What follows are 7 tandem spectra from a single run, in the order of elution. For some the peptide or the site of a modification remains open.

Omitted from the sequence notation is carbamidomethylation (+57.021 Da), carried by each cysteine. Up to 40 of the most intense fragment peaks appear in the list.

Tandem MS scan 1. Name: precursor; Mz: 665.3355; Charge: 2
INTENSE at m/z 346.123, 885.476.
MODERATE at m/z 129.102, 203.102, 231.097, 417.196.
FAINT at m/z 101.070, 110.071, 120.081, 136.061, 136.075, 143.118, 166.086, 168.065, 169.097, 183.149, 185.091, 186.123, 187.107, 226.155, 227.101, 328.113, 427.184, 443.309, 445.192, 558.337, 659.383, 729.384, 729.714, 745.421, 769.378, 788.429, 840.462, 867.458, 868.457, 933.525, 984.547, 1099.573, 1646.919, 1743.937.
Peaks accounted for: y4+ 443.309, y5+ +D 558.337, y6+ +T 659.383, y7+ +E 788.429, y8+ +P 885.476, y9+ +V 984.547, y10+ +D 1099.573, b2+ +TE 231.097, b3+ +D 346.123, b4+ +V 445.192, y8-H2O+ 867.458, y8-NH3+ 868.457, b3-H2O+ 328.113, b4-H2O+ 427.184, a2+ 203.102, a4+ 417.196, int PE 227.101
First choice: TEDVPETDARVV-[Amidated] [high]
Modified residues: amidation on the C-terminus; Backbone bonds with an ion: 7 of 11; Neutral mass: 1328.656 Da

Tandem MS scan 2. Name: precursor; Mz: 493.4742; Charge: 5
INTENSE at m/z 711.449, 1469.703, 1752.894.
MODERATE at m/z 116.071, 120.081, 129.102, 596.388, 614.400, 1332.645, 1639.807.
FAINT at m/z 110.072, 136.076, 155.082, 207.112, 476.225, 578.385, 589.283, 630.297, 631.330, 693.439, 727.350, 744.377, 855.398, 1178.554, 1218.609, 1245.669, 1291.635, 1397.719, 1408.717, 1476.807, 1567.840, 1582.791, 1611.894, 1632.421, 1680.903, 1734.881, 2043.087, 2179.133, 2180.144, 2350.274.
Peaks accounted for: y1+ +P 116.071, y5+ 614.400, y6+ +P 711.449, y17+ 2043.087, y18+ +H 2180.144, y20+ +GL 2350.274, b15+ 1752.894, y5-H2O+ 596.388, y6-H2O+ 693.439, b15-H2O+ 1734.881, Imm-H 110.072, Imm-F 120.081
First choice: LGLHNVRQTSMFPRDPKRLTP [fairly high]
Modified residues: none; Backbone bonds with an ion: 6 of 20; Neutral mass: 2462.335 Da

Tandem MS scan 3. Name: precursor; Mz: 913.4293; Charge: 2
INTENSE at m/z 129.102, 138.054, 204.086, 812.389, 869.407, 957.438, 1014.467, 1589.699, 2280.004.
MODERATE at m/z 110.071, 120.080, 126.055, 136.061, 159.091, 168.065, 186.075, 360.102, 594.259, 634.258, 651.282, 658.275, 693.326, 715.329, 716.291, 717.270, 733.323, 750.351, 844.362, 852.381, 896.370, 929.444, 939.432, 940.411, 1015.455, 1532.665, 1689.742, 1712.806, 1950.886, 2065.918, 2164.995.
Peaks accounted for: y7+ 715.329, y8+ +P 812.389, y9+ +G 869.407, b6+ 658.275, b7+ +W 844.362, b8+ +I 957.438, b9+ +G 1014.467, y9-NH3+ 852.381, b8-H2O+ 939.432, b8-NH3+ 940.411, b14-H2O+ 1532.665, b15-H2O+ 1589.699, b16-NH3+ 1689.742, a8+ 929.444, int PPNNNG 594.259, Imm-W 159.091
First choice: GKDQNDWIGPPNNNGVT [fairly high]
Modified residues: none; Backbone bonds with an ion: 5 of 16; Neutral mass: 1824.844 Da

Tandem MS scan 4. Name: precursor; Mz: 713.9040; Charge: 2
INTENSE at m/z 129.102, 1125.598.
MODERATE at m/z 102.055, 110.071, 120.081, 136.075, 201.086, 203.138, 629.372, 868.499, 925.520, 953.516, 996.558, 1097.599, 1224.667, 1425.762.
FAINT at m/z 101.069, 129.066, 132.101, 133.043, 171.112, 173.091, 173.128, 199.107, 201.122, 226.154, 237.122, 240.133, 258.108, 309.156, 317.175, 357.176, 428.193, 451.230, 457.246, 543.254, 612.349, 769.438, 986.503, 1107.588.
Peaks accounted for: y1+ +L 132.101, y2+ +A 203.138, b2+ +AT 173.091, b8+ 868.499, b9+ +G 925.520, b10+ +A 996.558, b11+ +E 1125.598, b12+ +V 1224.667, b11-H2O+ 1107.588, a11+ 1097.599, int GAE 258.108, int VGAE 357.176, Imm-Q 101.069, Imm-E 102.055
First choice: ATQNVRVVGAEVAL [high]
Modified residues: none; Backbone bonds with an ion: 7 of 13; Neutral mass: 1425.793 Da

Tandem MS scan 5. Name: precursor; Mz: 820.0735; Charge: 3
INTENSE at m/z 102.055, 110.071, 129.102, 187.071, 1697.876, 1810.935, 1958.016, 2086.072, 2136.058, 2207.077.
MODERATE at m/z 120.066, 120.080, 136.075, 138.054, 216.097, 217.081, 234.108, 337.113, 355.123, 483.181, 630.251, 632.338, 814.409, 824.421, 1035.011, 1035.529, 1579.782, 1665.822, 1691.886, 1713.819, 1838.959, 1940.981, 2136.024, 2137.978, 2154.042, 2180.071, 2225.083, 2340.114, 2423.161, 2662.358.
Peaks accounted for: y1+ +T 120.066, y2+ +N 234.108, y15+ 1697.876, y16+ +I 1810.935, y17+ +F 1958.016, y18+ +Q 2086.072, b2+ +EG 187.071, b19+ 2154.042, b20+ +A 2225.083, y2-NH3+ 217.081, y17-NH3+ 1940.981, b4-H2O+ 355.123, b5-H2O+ 483.181, b6-H2O+ 630.251, b15-H2O++ 824.421, b19-H2O+ 2136.058, b20-H2O+ 2207.077, a1+ 102.055, a3+ 216.097, parent-NH3+++ 814.409, Imm-H 110.071, Imm-F 120.080, Imm-Y 136.075
First choice: EGGEQFIDAAKIIRHPNYNANT [fairly high]
Modified residues: none; Backbone bonds with an ion: 8 of 21; Neutral mass: 2457.199 Da

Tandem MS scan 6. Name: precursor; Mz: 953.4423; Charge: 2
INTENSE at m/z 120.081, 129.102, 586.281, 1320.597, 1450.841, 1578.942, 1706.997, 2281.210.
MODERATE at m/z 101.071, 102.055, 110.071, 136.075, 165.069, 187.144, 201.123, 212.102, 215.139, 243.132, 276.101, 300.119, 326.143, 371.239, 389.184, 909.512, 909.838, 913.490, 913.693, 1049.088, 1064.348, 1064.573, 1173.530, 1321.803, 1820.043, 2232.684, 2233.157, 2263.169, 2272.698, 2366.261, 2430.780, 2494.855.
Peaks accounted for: y6+ 586.281, b3+ +GMS 276.101, b11+ 1173.530, b12+ +F 1320.597, y2-H2O+ 243.132, Imm-Q 101.071, Imm-E 102.055, Imm-H 110.071, Imm-F 120.081
First choice: GMSQTVGHLDFFPNGGIE [low]
Neutral mass: 1904.870 Da

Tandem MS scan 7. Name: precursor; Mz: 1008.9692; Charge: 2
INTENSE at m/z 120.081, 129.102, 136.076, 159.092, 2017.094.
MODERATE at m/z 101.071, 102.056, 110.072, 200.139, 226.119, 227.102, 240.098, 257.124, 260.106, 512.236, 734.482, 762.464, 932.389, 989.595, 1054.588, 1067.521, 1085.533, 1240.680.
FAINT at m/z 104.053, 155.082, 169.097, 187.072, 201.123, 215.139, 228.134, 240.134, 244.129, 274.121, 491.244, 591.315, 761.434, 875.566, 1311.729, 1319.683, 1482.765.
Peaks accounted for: y8+ 932.389, b11+ 1085.533, b2-H2O+ 155.082, b11-H2O+ 1067.521, Imm-Q 101.071, Imm-E 102.056, Imm-F 120.081, Imm-W 159.092
First choice: TAPAPEFTAAQPEVADWSE [low]
Neutral mass: 2015.924 Da

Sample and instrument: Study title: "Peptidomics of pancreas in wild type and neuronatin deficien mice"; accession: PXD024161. This one is from Mus musculus. The study asks whether loss of the imprinted gene neuronatin (Nnat) changes the processing of insulin and other bioactive peptides in the pancreas. Pancreas peptidomes from wild type littermates and Nnat-deficient mice carrying a paternal null allele were compared. The peptides were measured without protease digestion. Measured on Q Exactive.